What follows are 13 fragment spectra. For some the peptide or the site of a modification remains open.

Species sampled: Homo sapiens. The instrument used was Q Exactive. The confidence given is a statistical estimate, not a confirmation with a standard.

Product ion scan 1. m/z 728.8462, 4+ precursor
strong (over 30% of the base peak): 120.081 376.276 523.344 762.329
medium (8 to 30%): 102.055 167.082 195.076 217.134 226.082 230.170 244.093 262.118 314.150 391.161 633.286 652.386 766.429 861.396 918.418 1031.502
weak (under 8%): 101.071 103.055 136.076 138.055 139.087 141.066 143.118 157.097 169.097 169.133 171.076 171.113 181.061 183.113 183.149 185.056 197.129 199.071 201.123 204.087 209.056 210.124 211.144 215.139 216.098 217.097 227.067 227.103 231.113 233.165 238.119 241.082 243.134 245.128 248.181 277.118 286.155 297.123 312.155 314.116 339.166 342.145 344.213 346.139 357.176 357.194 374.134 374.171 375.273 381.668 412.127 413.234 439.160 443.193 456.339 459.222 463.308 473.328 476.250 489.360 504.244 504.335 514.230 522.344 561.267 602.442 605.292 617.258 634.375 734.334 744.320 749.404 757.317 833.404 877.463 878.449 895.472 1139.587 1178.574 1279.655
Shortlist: {"[TMT6plex]-NC[Carbamidomethyl]EEVGLFNELAS[Phospho]PFENEFK[TMT6plex] with an M+1 precursor": "98%"}
Explained peaks: 102.055 [imm E], 120.081 [imm F], 143.118 [int GL-CO], 157.097 [int VG], 171.113 [int GL], 215.139 [int EL-CO], 216.098 [int NE-CO], 217.134 [int PF-CO], 226.082 [int NE-H2O], 230.170 [cleaved tag], 243.134 [int EL], 244.093 [int NE], 245.128 [int PF], 262.118 [int FN], 277.118 [int FE], 339.166 [int NEL-H2O], 344.213 [b1], 357.176 [int NEL], 374.171 [int PFE], 376.276 [y1], 391.161 [int FNE], 412.127 [int S[Phospho]PF], 476.250 [a2], 504.244 [b2], 523.344 [y2], 605.292 [a3], 617.258 [int PFENE], 633.286 [b3], 634.375 [y3-H2O], 652.386 [y3], 734.334 [a4], 744.320 [b4-H2O], 749.404 [y4-NH3], 762.329 [b4], 766.429 [y4], 833.404 [a5], 861.396 [b5], 877.463 [y5-H2O], 878.449 [y5-NH3], 895.472 [y5], 918.418 [b6], 1031.502 [b7], 1139.587 [y7], 1178.574 [b8], 1279.655 [y9-H3PO4]

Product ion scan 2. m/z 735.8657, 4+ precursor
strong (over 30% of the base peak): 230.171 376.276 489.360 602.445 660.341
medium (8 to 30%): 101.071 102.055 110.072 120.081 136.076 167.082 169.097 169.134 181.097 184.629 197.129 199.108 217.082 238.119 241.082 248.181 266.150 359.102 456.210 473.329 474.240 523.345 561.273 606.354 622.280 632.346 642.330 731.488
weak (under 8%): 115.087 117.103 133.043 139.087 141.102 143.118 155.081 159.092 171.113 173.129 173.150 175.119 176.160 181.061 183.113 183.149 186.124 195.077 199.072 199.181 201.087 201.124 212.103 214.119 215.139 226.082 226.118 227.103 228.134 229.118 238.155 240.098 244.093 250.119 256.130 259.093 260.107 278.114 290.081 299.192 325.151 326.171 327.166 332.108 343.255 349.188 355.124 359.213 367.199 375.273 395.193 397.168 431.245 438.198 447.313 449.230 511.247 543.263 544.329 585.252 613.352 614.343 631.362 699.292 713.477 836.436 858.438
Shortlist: not identified

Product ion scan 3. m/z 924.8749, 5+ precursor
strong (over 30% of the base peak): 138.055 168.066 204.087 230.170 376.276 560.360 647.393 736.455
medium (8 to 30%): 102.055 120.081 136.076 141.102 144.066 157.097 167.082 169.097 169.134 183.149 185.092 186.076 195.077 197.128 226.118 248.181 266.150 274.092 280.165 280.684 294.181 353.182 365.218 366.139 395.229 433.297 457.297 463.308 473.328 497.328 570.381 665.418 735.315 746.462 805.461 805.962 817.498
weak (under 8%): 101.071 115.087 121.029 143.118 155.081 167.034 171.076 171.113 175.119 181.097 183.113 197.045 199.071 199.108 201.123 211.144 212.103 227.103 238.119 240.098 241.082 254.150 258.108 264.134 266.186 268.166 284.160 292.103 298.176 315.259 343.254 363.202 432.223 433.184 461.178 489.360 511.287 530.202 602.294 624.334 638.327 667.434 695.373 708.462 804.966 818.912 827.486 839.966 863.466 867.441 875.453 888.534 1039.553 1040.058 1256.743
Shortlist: no peptide assigned

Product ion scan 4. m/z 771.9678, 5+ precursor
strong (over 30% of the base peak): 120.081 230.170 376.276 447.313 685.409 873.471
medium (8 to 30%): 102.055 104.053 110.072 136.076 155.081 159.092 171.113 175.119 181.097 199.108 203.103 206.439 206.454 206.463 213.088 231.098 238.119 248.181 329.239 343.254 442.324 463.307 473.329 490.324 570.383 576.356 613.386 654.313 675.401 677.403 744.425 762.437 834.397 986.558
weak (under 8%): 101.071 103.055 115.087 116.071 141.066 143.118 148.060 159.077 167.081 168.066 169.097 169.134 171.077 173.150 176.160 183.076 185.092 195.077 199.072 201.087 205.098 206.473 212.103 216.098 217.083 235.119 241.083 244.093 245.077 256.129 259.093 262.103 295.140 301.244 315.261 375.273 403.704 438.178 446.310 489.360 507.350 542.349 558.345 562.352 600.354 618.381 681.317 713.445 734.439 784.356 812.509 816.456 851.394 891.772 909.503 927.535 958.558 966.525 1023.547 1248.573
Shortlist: unassigned

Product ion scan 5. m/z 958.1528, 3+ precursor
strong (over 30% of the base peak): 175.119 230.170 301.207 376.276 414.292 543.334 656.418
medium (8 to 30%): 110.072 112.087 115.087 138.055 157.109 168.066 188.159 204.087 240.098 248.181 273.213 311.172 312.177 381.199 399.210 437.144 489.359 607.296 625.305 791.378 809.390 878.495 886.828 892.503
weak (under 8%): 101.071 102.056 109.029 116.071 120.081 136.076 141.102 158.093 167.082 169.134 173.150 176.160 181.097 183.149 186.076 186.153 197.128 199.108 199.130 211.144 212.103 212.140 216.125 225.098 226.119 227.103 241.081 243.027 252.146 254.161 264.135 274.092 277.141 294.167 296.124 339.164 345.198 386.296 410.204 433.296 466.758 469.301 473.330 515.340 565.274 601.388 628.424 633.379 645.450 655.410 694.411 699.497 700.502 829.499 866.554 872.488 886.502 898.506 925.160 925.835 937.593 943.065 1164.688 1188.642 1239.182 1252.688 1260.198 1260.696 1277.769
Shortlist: not identified

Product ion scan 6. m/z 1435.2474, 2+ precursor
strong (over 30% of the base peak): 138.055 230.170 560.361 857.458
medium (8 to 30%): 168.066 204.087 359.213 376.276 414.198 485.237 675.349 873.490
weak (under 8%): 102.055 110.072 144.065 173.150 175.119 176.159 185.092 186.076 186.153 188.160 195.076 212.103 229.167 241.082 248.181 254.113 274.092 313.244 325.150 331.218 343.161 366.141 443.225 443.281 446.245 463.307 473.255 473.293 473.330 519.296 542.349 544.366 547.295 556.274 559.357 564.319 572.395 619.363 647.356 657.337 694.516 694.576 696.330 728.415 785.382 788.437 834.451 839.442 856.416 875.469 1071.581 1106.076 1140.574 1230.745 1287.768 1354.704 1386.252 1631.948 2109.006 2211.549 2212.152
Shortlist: no confident match

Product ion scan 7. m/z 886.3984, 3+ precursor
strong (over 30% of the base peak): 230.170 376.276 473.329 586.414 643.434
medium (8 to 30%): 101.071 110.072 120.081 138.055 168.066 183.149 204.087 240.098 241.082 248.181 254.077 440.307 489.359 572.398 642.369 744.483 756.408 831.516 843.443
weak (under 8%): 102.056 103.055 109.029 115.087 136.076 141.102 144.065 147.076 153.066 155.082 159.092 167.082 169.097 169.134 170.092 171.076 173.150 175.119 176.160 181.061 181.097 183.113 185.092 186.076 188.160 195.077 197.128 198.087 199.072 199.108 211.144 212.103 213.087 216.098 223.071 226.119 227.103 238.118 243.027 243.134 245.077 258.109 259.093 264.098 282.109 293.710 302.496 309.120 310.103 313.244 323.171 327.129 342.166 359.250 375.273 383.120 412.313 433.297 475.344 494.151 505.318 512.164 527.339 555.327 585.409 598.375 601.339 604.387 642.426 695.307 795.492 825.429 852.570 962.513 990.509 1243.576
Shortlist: no peptide assigned

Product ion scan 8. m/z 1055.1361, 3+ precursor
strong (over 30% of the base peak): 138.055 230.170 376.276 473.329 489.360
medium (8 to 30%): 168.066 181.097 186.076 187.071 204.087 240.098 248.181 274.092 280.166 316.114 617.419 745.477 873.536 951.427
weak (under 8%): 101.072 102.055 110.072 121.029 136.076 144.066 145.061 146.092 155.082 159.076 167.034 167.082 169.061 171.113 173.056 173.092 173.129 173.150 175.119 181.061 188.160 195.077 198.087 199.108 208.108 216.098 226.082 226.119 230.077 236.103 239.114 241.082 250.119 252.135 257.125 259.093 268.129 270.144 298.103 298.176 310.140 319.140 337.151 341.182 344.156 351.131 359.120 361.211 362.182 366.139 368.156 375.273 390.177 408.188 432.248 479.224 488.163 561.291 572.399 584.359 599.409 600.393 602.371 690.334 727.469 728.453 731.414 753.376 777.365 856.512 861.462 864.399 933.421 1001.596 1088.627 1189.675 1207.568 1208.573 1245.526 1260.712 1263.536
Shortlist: unidentified

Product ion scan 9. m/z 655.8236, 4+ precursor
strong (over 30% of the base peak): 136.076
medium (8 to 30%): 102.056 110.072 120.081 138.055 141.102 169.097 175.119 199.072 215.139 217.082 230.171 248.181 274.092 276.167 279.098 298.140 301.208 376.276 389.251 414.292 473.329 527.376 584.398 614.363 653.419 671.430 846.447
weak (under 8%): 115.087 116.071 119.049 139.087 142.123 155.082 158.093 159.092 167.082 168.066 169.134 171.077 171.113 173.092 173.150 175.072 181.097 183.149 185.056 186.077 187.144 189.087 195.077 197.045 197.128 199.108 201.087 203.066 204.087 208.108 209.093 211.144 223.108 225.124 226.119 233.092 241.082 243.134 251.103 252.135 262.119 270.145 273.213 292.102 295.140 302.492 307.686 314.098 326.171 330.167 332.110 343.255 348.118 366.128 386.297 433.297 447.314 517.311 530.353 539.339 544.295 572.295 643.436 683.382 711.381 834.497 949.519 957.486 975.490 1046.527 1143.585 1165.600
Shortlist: {"[TMT6plex]-AILGSYDSELTPAEYS[Phospho]PQLTR": "99%"}
Explained peaks: 102.056 [imm E], 136.076 [imm Y], 141.102 [int PA-CO], 158.093 [y1-NH3], 169.097 [int PA], 171.113 [int LG], 173.092 [int AE-CO], 175.072 [int DS-CO], 175.119 [y1], 181.097 [int TP-H2O], 185.056 [int DS-H2O], 187.144 [int LT-CO], 189.087 [int SE-CO], 197.128 [int LT-H2O], 199.072 [int SE-H2O], 199.108 [int TP], 201.087 [int AE], 203.066 [int DS], 215.139 [int LT], 217.082 [int SE], 223.108 [int SY-CO], 225.124 [int EL-H2O], 226.119 [int PQ], 230.171 [cleaved tag], 233.092 [int SY-H2O], 243.134 [int EL], 251.103 [int SY], 252.135 [int TPA-H2O], 270.145 [int TPA], 273.213 [a1], 276.167 [y2], 279.098 [int YD], 298.140 [int PAE], 301.208 [b1], 307.686 [y5^2], 314.098 [int DSE-H2O], 330.167 [int SEL], 332.110 [int DSE], 348.118 [int SYD-H2O], 366.128 [int SYD], 386.297 [a2], 389.251 [y3], 414.292 [b2], 517.311 [y4], 527.376 [b3], 572.295 [y10-H3PO4^2], 584.398 [b4], 614.363 [y5], 643.436 [a5], 653.419 [b5-H2O], 671.430 [b5], 683.382 [y6-H3PO4], 834.497 [b6], 846.447 [y7-H3PO4], 949.519 [b7], 975.490 [y8-H3PO4], 1046.527 [y9-H3PO4], 1143.585 [y10-H3PO4], 1165.600 [b9]

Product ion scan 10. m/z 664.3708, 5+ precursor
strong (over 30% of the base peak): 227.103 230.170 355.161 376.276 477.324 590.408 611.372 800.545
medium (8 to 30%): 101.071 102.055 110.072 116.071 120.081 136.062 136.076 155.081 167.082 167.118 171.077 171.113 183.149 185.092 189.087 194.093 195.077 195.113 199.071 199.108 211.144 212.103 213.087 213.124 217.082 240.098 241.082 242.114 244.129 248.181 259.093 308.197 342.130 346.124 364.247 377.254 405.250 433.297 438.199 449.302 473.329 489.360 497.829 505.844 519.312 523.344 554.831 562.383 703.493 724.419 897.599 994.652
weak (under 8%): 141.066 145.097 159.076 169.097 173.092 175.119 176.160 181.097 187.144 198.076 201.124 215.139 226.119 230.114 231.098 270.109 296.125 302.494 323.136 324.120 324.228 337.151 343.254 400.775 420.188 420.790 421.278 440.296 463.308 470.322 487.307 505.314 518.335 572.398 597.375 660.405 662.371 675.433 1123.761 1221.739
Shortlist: {"[TMT6plex]-K[TMT6plex]AS[Phospho]LVALPEQTASEEETPPPLLTK[TMT6plex] with an M+1 precursor": "99%"}
Explained peaks: 101.071 [imm Q], 102.055 [imm E], 230.170 [cleaved tag], 308.197 [int PPL], 324.228 [int PLL], 337.151 [int PEQ-H2O], 346.124 [int SEE], 355.161 [int PEQ], 364.247 [b3-H3PO4^2], 376.276 [y1], 400.775 [y5^2], 405.250 [int PPPL], 420.790 [b4-H3PO4^2], 421.278 [int PPLL], 440.296 [y6-H2O^2], 449.302 [y6^2], 470.322 [b5-H3PO4^2], 477.324 [y2], 497.829 [y7^2], 505.844 [b6-H3PO4^2], 518.335 [int PPPLL], 519.312 [b5^2], 554.831 [b6^2], 562.383 [b7-H3PO4^2], 572.398 [y3-H2O], 590.408 [y3], 611.372 [b7^2], 675.433 [b9-H3PO4^2], 703.493 [y4], 724.419 [b9^2], 800.545 [y5], 897.599 [y6], 994.652 [y7], 1123.761 [b7-H3PO4], 1221.739 [b7]

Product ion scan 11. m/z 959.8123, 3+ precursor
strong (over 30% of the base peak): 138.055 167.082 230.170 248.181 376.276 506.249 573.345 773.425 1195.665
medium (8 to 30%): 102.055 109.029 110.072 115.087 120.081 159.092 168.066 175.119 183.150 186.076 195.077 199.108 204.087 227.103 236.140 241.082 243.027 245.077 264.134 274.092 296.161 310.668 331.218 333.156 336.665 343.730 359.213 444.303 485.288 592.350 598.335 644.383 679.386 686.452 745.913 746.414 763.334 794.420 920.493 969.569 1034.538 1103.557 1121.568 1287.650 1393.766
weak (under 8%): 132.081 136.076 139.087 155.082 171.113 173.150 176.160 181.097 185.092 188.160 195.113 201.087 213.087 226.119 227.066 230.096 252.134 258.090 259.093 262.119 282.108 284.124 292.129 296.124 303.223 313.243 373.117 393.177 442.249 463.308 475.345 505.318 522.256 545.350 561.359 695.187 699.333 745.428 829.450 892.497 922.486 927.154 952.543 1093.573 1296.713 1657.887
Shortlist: unidentified

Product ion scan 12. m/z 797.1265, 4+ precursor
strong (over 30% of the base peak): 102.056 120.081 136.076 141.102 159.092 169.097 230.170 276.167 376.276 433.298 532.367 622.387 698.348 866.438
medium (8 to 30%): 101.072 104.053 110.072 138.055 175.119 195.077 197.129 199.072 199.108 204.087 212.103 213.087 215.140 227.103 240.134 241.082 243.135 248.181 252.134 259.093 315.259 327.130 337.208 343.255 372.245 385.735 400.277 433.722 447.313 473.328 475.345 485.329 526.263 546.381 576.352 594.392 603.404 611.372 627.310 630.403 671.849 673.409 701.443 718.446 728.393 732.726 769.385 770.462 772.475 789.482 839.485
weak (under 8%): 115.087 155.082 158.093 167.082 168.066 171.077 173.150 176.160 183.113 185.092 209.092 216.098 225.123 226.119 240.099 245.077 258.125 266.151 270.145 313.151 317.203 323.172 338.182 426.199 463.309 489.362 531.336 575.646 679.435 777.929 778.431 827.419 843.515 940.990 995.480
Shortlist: no reliable match

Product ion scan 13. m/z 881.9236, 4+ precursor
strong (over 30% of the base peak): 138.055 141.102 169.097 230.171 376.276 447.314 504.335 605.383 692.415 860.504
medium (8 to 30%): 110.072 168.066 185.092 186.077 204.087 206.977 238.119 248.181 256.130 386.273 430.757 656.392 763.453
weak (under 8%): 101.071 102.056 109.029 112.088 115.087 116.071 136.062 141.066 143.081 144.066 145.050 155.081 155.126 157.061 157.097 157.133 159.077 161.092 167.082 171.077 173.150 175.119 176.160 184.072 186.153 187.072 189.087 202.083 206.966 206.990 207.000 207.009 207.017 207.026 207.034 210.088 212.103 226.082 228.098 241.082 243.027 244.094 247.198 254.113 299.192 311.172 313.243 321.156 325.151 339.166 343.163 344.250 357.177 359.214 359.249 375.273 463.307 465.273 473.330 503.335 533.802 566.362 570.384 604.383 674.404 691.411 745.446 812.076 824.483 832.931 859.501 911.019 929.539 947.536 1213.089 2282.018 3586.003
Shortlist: no peptide assigned